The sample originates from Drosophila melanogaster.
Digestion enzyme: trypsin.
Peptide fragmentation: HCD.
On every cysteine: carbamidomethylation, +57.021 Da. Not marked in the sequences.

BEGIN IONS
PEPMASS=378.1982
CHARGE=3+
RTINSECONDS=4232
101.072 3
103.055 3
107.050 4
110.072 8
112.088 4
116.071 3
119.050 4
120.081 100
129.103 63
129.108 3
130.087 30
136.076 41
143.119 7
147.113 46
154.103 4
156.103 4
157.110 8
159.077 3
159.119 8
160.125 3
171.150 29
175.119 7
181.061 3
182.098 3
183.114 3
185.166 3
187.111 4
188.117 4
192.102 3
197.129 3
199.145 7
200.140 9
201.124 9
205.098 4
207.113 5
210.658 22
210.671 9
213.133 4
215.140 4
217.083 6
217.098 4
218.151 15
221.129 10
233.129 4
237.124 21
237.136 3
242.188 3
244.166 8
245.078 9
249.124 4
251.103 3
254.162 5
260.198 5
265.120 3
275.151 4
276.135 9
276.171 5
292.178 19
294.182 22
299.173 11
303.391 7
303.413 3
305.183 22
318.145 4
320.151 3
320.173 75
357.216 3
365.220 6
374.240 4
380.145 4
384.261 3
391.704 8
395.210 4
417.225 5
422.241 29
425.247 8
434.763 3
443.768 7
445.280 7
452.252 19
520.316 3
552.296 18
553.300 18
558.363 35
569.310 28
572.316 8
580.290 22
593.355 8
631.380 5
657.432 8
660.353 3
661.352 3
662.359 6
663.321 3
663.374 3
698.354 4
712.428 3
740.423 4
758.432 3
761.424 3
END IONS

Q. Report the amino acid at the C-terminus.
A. It is lysine (K).

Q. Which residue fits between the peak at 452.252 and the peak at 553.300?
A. The distance between the peaks is 101.048, which fits the residue mass of threonine (T), 101.048.

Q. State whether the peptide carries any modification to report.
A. Negative.

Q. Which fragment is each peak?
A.
y1 147.113
y2 218.151
y3 305.183
y4 452.252
y5 553.300
b2 320.173
b3 417.225
b4 580.290
y1-H2O 129.103
y1-NH3 130.087
y2-H2O 200.140
y2-NH3 201.124
y6-H2O 698.354
b5-H2O 663.321
a2 292.178
a4 552.296
imm R-NH3 112.088
imm F 120.081
imm Y 136.076

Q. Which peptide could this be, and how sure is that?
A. RYPYTFSAK (confidence 99%)

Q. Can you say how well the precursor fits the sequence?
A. Theory gives m/z 378.1977; the error is then +1.3 ppm.

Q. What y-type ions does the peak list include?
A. y1, y2, y3, y4 and y5.

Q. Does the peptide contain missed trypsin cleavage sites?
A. n = 1; after R1.

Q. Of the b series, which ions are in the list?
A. b2, b3 and b4.